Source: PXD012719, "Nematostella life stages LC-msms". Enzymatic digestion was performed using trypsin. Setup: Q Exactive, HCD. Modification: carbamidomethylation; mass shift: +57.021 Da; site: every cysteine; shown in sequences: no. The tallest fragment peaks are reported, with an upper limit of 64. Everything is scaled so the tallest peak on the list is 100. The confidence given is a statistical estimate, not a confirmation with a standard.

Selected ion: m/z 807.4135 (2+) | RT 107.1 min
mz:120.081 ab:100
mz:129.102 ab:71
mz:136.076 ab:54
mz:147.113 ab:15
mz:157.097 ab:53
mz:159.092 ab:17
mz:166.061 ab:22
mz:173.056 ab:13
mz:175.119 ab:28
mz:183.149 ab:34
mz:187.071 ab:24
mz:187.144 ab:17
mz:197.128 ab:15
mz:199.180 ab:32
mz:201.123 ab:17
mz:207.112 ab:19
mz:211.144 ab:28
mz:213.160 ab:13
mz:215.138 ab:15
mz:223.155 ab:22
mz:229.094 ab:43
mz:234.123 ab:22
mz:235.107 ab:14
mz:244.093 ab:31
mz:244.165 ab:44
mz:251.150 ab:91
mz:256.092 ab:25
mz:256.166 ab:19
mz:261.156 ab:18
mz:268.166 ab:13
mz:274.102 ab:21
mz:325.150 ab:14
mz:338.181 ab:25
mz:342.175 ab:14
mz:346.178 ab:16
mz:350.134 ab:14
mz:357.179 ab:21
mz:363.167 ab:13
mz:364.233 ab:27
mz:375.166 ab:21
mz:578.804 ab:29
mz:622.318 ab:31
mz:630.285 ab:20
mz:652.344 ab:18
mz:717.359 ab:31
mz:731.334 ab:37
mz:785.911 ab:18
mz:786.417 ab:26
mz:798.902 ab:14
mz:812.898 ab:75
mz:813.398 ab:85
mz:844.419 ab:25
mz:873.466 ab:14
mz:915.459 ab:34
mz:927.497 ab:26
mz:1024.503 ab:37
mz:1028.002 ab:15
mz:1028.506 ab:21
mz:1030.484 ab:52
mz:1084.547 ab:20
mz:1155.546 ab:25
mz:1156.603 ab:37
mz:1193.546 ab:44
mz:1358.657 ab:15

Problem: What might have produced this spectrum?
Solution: (carb)-LVDSPWSDLGKEPK
Confidence in the match: 0.85

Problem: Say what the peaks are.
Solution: 129.102 -> a1; 157.097 -> b1; 244.165 -> y2; 1156.603 -> y10; 622.318 -> y11++; 578.804 -> y10++; 256.166 -> b2; 159.092 -> W immonium; 147.113 -> y1; 1358.657 -> y12; 873.466 -> y8; 798.902 -> precursor-NH3++

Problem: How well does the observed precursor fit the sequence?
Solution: The computed m/z is 807.4121; the error is therefore +1.7 ppm.

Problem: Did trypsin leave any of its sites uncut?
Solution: 1, located after K11.

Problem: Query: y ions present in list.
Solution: y1, y2, y8, y10, y11 and y12.